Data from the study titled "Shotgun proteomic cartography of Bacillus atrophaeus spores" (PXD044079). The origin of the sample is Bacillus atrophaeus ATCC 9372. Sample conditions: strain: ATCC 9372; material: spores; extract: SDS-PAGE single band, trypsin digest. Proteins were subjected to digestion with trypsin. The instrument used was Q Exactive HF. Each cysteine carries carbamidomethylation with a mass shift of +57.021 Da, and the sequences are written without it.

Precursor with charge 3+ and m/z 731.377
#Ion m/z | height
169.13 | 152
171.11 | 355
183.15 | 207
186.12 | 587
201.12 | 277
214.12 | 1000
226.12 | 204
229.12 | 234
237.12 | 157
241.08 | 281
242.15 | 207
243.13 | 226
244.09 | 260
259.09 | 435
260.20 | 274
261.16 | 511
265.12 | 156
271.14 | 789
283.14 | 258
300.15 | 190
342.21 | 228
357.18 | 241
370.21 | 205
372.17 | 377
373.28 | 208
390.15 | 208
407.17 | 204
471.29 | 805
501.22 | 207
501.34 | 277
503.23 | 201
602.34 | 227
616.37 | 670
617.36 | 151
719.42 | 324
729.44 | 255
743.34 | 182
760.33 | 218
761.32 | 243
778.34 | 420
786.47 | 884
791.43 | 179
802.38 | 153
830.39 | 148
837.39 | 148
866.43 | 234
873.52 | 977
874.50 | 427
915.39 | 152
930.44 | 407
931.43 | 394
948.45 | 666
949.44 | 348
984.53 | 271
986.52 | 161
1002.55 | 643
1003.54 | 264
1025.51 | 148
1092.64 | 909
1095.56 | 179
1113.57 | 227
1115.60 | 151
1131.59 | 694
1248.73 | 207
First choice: QMFLEELGIEESGLDQLIK
ID confidence: 99%
Molecular formula: C97H158N22O33S
Theoretical neutral mass: 2191.1082 Da
Cleavages seen: 12 of 18
Protein: Ribosome-binding ATPase YchF (ychF, A0ABN3ZF30)
Organism: Bacillus atrophaeus
Neutral mass: 2191.109 Da
Order taken from the database: Q1-F3, L4-E6, L7-G8, I18-K19
Peak assignments: y2 at 260.20 | internal-ELG at 300.15 | internal-LDQ at 357.18 | internal-LEE at 372.17 | y3 at 373.28 | b3-NH3 at 390.15 | b3 at 407.17 | y4 at 501.34 | b4-NH3 at 503.23 | y5 at 616.37 | y6 at 729.44 | b6-H2O at 760.33 | b6-NH3 at 761.32 | b6 at 778.34 | y7 at 786.47 | y8 at 873.52 | b8-H2O at 930.44 | b8-NH3 at 931.43 | b8 at 948.45 | y9-H2O at 984.53 | y9 at 1002.55 | y10-H2O at 1113.57 | y10 at 1131.59